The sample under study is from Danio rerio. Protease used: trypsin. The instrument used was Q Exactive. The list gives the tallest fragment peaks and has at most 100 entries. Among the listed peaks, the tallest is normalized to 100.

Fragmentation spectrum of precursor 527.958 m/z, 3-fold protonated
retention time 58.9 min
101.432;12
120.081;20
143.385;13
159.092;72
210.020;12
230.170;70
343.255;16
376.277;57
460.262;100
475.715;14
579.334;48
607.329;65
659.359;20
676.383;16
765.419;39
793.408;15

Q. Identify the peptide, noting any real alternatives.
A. [+229.1629]-TEFWLGNEK[+229.1629] (confidence 99%)

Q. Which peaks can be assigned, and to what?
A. 460.262 b2, 159.092 imm. W, 230.170 cleaved tag, 607.329 b3, 376.277 y1, 579.334 a3, 765.419 a4, 120.081 imm. F, 659.359 y4-NH3, 676.383 y4, 793.408 b4